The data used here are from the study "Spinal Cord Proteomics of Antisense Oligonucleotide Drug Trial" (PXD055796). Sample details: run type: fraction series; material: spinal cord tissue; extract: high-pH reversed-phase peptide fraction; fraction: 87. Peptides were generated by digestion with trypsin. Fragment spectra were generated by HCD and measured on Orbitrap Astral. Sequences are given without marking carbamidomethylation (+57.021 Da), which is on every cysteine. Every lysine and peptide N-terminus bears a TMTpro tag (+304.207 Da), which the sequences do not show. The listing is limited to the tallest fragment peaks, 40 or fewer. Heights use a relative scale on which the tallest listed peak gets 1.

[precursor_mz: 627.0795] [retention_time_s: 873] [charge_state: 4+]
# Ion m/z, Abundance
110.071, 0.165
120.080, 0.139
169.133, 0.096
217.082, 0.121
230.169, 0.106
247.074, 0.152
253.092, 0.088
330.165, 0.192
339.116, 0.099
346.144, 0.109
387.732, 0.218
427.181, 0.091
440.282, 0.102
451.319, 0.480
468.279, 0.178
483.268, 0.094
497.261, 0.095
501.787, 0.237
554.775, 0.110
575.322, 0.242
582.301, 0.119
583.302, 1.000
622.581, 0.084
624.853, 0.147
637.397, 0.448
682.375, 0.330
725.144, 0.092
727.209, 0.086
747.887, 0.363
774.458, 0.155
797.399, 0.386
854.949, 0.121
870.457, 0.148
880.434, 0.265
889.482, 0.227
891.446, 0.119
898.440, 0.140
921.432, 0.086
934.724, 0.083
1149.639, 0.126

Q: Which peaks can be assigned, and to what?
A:
  451.319 y1 +K
  637.397 y2 +W
  774.458 y3 +H
  387.732 y3^2
  889.482 y4 +D
  501.787 y5^2 +L
  1149.639 y6 +F
  575.322 y6^2
  624.853 y7^2 +V
  747.887 y9^2 +DM
  854.949 y11^2 +TL
  468.279 b1 +Y
  583.302 b2 +D
  682.375 b3 +V
  797.399 b4 +D
  898.440 b5 +T
  880.434 b5-H2O
  440.282 a1
  622.581 precursor-H2O^4
  217.082 int DT
  247.074 int DM
  253.092 int DH
  330.165 int DTL
  346.144 int DMV
  110.071 imm H
  120.080 imm F

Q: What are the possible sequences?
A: YDVDTLDMVFLDHWK - 0.99

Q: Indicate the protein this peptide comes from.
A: Catechol O-methyltransferase (COMT, P21964), residues 180 to 194.